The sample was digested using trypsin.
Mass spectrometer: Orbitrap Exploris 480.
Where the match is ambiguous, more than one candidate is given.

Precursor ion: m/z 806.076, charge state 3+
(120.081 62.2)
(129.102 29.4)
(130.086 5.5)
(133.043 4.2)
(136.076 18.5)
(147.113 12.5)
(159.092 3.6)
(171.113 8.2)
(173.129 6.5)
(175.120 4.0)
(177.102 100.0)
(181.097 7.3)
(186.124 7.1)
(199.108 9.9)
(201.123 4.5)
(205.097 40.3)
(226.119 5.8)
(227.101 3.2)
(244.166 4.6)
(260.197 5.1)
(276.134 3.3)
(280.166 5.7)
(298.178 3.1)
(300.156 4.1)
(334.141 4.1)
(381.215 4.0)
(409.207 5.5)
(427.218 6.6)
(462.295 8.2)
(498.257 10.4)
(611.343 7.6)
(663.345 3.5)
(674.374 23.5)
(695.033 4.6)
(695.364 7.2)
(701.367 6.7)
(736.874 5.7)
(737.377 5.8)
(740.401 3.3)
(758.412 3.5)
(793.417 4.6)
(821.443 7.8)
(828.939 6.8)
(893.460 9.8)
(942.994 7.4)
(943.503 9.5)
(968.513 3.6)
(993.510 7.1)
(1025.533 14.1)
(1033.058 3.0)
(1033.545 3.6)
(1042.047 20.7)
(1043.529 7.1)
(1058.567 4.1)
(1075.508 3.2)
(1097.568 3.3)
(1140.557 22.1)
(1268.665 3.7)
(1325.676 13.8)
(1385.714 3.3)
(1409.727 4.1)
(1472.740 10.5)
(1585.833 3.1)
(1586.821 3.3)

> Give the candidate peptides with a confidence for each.
  GFEPTVEALFGKN(deam)GFFPDTTLK (99%)

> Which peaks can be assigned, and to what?
m/z 120.081: imm. F
m/z 129.102: y1-H2O
m/z 130.086: y1-NH3
m/z 147.113: y1
m/z 171.113: int(PT-CO)
m/z 173.129: int(TV-CO)
m/z 177.102: a2
m/z 181.097: int(PT-H2O)
m/z 186.124: int(GK)
m/z 199.108: int(PT)
m/z 201.123: int(TV)
m/z 205.097: b2
m/z 227.101: int(EP)
m/z 260.197: y2
m/z 280.166: int(PTV-H2O)
m/z 298.178: int(PTV)
m/z 300.156: int(VEA)
m/z 334.141: b3
m/z 427.218: int(EPTV)
m/z 462.295: y4
m/z 498.257: int(PTVEA)
m/z 611.343: int(PTVEAL)
m/z 663.345: y12²⁺
m/z 674.374: y6
m/z 695.033: y19³⁺
m/z 695.364: y19³⁺ 13C
m/z 736.874: y13²⁺
m/z 737.377: y13²⁺ 13C
m/z 793.417: y14²⁺
m/z 821.443: y7
m/z 828.939: y15²⁺
m/z 893.460: y16²⁺
m/z 942.994: y17²⁺
m/z 943.503: y17²⁺ 13C
m/z 968.513: y8
m/z 993.510: y18²⁺
m/z 1025.533: y9
m/z 1042.047: y19²⁺
m/z 1097.568: y20-H2O²⁺
m/z 1140.557: y10
m/z 1268.665: y11
m/z 1325.676: y12
m/z 1472.740: y13
m/z 1585.833: y14